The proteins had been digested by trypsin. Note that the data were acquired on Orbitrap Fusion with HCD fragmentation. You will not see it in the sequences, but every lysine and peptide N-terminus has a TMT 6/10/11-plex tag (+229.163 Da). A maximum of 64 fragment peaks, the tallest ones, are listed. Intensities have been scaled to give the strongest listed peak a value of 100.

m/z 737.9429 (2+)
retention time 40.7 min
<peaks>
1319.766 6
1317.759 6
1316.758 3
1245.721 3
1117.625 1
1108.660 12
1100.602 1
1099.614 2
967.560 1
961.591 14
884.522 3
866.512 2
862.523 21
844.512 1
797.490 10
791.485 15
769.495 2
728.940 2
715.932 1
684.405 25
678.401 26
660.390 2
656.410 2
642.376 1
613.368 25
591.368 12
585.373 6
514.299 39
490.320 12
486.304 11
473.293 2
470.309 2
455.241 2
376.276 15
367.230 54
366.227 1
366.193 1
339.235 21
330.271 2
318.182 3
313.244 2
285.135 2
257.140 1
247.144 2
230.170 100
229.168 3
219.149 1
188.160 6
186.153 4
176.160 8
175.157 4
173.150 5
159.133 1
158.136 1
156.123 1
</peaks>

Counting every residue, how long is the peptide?
9 residues long.

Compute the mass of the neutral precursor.
Take the m/z, subtract 1.00728, multiply what remains by 2, and you get 1473.871 Da.

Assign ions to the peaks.
* 376.276 = y1
* 490.320 = y2
* 591.368 = y3
* 678.401 = y4
* 791.485 = y5
* 862.523 = y6
* 961.591 = y7
* 1108.660 = y8
* 367.230 = b1
* 514.299 = b2
* 613.368 = b3
* 684.405 = b4
* 797.490 = b5
* 884.522 = b6
* 1099.614 = b8
* 473.293 = y2-NH3
* 660.390 = y4-H2O
* 844.512 = y6-H2O
* 866.512 = b6-H2O
* 967.560 = b7-H2O
* 339.235 = a1
* 486.304 = a2
* 585.373 = a3
* 656.410 = a4
* 769.495 = a5
* 728.940 = precursor-H2O 2+
* 219.149 = int. FV-CO
* 247.144 = int. FV
* 318.182 = int. FVA
* 230.170 = tag ion

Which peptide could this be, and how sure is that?
HFVALSTNK
Est. probability: 0.99
Not ruled out: none found

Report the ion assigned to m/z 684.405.
m/z 684.405 is b4: the first 4 residues (HFVA), charge 1+.